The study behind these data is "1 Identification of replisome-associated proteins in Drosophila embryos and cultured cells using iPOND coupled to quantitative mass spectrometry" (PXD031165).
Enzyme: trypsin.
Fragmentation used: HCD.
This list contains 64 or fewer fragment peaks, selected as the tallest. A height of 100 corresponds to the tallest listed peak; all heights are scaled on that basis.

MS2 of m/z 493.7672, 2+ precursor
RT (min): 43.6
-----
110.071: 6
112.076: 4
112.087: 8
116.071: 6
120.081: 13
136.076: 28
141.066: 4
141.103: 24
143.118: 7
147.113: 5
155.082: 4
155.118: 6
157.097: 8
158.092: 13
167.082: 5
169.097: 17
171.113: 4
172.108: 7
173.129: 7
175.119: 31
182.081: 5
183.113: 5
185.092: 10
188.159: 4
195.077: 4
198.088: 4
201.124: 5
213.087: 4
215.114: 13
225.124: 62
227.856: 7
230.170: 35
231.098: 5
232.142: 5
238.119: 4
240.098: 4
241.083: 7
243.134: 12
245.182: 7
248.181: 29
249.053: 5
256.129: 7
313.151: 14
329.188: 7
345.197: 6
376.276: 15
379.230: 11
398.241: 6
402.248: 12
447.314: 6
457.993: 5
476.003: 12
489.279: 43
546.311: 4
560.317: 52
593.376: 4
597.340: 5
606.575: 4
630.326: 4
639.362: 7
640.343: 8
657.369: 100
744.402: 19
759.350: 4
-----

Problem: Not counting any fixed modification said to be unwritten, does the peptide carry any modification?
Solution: Yes. What should be reported: acetylation on the N-terminus.

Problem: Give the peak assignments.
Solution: 175.119 -> y1 +R | 232.142 -> y2 +G | 402.248 -> y4 +GI | 489.279 -> y5 +S | 560.317 -> y6 +A | 657.369 -> y7 +P | 329.188 -> y7(2+) | 744.402 -> y8 +S | 243.134 -> b2 +[+42.0106]-SL | 158.092 -> y1-NH3 | 215.114 -> y2-NH3 | 639.362 -> y7-H2O | 640.343 -> y7-NH3 | 225.124 -> b2-H2O | 141.103 -> internal PA-CO | 143.118 -> internal GI-CO | 157.097 -> internal SP-CO | 167.082 -> internal SP-H2O | 169.097 -> internal PA | 171.113 -> internal GI | 173.129 -> internal LS-CO | 183.113 -> internal LS-H2O | 185.092 -> internal SP | 201.124 -> internal LS | 238.119 -> internal SPA-H2O | 256.129 -> internal SPA | 313.151 -> internal PASG | 112.087 -> imm(R-NH3)

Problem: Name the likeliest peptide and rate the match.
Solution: [+42.0106]-SLSPASGIGR (prob. 0.99)

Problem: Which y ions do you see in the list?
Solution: y1, y2, y4, y5, y6, y7 and y8.

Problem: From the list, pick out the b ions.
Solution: b2.